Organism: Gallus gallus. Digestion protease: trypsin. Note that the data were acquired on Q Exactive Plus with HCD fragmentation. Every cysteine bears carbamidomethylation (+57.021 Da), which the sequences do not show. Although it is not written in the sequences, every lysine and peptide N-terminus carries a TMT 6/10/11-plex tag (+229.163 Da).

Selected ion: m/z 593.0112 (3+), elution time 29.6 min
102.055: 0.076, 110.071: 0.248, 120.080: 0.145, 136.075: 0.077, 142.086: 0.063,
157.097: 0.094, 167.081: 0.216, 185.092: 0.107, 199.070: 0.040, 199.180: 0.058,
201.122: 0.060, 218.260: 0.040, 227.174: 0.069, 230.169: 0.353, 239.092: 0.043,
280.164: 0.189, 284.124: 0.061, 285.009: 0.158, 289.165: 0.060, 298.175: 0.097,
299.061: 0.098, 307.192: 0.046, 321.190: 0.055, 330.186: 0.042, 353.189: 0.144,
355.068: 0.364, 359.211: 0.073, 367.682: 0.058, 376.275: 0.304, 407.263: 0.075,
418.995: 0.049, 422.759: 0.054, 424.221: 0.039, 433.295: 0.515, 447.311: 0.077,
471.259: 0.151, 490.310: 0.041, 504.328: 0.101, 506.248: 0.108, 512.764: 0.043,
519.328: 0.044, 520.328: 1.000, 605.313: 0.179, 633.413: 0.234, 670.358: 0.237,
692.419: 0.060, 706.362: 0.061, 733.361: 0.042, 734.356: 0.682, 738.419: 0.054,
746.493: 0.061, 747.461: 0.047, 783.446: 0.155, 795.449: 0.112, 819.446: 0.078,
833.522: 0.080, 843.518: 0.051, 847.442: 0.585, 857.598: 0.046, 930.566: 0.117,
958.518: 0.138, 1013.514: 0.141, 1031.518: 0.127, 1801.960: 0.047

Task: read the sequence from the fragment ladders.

Precursor m/z = 593.0112, charge = 3+, neutral mass = 1776.012 Da.

Reading from the C-terminal end, the y series starts at water plus a proton (19.018):
y1 376.275: +357.257 = K(+229.16)
y2 433.295: +57.020 = G
y3 520.328: +87.033 = S
y4 633.413: +113.085 = L/I
y5 746.493: +113.080 = L/I
y6 833.522: +87.029 = S
y7 930.566: +97.044 = P
Step from the final y ion to the whole peptide (MH+): 846.45 = a gap (residues unknown)

b series (read from the N-terminus; start 1.007, a proton):
b1 359.211: +358.204 = E with the terminal +229.16
b2 506.248: +147.037 = M(+15.99)
b3 605.313: +99.065 = V
b4 734.356: +129.043 = E
b5 847.442: +113.086 = L/I
b7 1031.518: +184.076 = a mass that would fit P + S

EM(ox)VEIPSLLSGK, calculated mass 1776.011 Da, is the peptide that was matched. The ladders do not distinguish L from I.

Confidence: almost certain
Identified fragments: 376.275: y1 +K, 433.295: y2 +G, 520.328: y3 +S, 633.413: y4 +L, 746.493: y5 +L, 833.522: y6 +S, 930.566: y7 +P, 359.211: b1 +E, 506.248: b2 +M(ox), 605.313: b3 +V, 734.356: b4 +E, 847.442: b5 +I, 1031.518: b7 +PS, 670.358: b4-CH4SO, 783.446: b5-CH4SO, 1013.514: b7-H2O, 706.362: a4, 819.446: a5, 157.097: int(PS-CO), 167.081: int(PS-H2O), 185.092: int(PS), 199.180: int(LL-CO), 201.122: int(SL), 227.174: int(LL), 280.164: int(IPS-H2O), 298.175: int(IPS), 102.055: imm E, 230.169: intact tag